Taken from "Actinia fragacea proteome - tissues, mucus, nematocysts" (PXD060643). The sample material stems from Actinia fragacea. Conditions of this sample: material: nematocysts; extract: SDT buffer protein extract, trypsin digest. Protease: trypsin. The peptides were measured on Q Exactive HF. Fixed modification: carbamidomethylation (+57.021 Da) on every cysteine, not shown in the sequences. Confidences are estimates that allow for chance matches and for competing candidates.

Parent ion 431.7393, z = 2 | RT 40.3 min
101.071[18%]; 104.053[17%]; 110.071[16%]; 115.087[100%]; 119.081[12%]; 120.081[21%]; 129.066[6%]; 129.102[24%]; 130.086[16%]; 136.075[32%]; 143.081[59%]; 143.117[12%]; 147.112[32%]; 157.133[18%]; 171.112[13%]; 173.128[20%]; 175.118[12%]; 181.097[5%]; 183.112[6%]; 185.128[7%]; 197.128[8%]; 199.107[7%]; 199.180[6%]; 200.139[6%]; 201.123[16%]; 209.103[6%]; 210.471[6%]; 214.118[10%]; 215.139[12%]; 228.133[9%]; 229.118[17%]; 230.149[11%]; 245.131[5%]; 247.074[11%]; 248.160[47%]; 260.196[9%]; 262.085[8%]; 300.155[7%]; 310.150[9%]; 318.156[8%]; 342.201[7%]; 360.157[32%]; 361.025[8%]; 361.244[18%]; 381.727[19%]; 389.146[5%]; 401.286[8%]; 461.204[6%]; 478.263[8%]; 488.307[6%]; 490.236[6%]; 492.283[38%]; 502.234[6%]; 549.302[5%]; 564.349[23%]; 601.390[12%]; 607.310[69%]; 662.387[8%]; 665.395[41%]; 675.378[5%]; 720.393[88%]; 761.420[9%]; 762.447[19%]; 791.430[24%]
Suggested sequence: AALDMLTK - 99%
Mods: none
Formula: C37H67N9O12S
Precursor error: +1.2 ppm
Intensity explained: 61%
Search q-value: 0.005
Source protein: D-erythrulose reductase-like (LOC116308642, A0A6P8J5K9)
Observed mass: 861.464 Da
Peak annotations:
101.071[18%] [?]; 104.053[17%] [Imm-M]; 110.071[16%] [?]; 115.087[100%] [a2]; 119.081[12%] [?]; 120.081[21%] [?]; 129.066[6%] [?]; 129.102[24%] [y1-H2O]; 130.086[16%] [y1-NH3]; 136.075[32%] [?]; 143.081[59%] [b2]; 143.117[12%] [?]; 147.112[32%] [y1]; 157.133[18%] [int AL-CO]; 171.112[13%] [?]; 173.128[20%] [?]; 175.118[12%] [?]; 181.097[5%] [?]; 183.112[6%] [?]; 185.128[7%] [int AL]; 197.128[8%] [int LT-H2O]; 199.107[7%] [?]; 199.180[6%] [?]; 200.139[6%] [?]; 201.123[16%] [int LD-CO]; 209.103[6%] [?]; 210.471[6%] [?]; 214.118[10%] [?]; 215.139[12%] [int LT]; 228.133[9%] [?]; 229.118[17%] [int LD]; 230.149[11%] [y2-H2O]; 245.131[5%] [int ML]; 247.074[11%] [int DM]; 248.160[47%] [y2]; 260.196[9%] [?]; 262.085[8%] [?]; 300.155[7%] [int ALD]; 310.150[9%] [?]; 318.156[8%] [?]; 342.201[7%] [?]; 360.157[32%] [int LDM]; 361.025[8%] [?]; 361.244[18%] [y3]; 381.727[19%] [?]; 389.146[5%] [?]; 401.286[8%] [?]; 461.204[6%] [int DMLT]; 478.263[8%] [?]; 488.307[6%] [?]; 490.236[6%] [?]; 492.283[38%] [y4]; 502.234[6%] [b5]; 549.302[5%] [?]; 564.349[23%] [?]; 601.390[12%] [?]; 607.310[69%] [y5]; 662.387[8%] [?]; 665.395[41%] [?]; 675.378[5%] [?]; 720.393[88%] [y6]; 761.420[9%] [?]; 762.447[19%] [?]; 791.430[24%] [y7]